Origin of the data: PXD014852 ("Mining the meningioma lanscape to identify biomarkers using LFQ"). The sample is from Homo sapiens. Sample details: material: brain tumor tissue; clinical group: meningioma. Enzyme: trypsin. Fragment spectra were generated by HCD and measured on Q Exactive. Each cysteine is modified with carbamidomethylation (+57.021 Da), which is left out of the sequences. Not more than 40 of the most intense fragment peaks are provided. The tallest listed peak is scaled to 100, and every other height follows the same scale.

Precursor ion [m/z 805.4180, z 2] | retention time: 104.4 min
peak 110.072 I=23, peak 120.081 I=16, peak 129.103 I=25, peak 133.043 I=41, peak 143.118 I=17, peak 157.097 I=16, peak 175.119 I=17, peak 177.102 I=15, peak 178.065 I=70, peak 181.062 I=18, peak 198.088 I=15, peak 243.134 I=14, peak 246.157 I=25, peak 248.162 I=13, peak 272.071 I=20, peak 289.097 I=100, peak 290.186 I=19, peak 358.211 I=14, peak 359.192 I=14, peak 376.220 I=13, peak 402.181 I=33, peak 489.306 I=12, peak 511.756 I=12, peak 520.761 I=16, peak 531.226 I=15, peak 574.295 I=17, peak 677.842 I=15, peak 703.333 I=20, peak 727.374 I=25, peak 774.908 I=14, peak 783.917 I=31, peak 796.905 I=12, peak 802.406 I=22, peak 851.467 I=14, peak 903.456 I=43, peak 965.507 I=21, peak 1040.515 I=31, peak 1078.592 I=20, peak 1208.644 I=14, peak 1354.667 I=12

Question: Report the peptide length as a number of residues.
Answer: 16 residues in total.

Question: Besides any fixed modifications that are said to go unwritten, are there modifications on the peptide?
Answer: Yes, it bears carbamylation on the N-terminus.

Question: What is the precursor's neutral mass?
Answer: Evaluating 2 × (m/z − 1.00728) gives 1608.821 Da.

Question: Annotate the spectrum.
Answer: immonium H (110.072), a1 (129.103), b1 (157.097), y1 (175.119), y2 (246.157), y10-H2O++ (511.756), y10++ (520.761), y6 (574.295), y14++ (677.842), y7 (703.333), y15++ (727.374), prec-NH3++ (796.905), y8 (802.406), y9 (903.456), y10 (1040.515), y14 (1354.667)

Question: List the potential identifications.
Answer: [Carbamyl]-LVGSGLHTVEAAGEAR
Confidence: strong, 90%
Not ruled out: none

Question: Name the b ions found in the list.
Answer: b1.

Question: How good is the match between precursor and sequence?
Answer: Referenced to the computed m/z of 805.4183, the error is -0.3 ppm.

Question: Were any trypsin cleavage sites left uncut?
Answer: Missed sites: 0.